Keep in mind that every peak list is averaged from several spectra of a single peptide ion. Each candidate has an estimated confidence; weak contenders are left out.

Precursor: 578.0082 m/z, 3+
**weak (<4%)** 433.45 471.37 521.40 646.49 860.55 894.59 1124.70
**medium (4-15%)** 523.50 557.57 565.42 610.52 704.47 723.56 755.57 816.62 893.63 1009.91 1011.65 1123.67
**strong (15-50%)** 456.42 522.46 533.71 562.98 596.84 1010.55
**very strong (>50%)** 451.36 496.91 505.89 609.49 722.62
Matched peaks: y1 +K[+304.2054] 451.36; y2 +A 522.46; y3 +S 609.49; y4 +I 722.62; b5^2 456.42; b6 +V 1010.55; b6^2 505.89; b7 +I 1123.67; y1-18 433.45; y4-18 704.47; b2-18 565.42; b6-18^2 496.91; b8-18^2 596.84; y2 13C 523.50; y3 13C 610.52; y4 13C 723.56; b6 13C 1011.65; b7 13C 1124.70
Best hit: [+304.2054]-YDLNTVISAK[+304.2054]
Assignment confidence: fairly high, 90%
Modified residues: an iTRAQ 8-plex tag on the N-terminus and an iTRAQ 8-plex tag on K10
Chemical formula: C64[13C]14H130N18[15N]2O23
Calculated mass: 1731.0028 Da
Share of listed intensity explained: 84%
Cleavages seen: 5 of 9

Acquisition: Organism(s): Arabidopsis thaliana. How were the ions fragmented? By CID. Expect fragment mass errors of up to 0.5 m/z.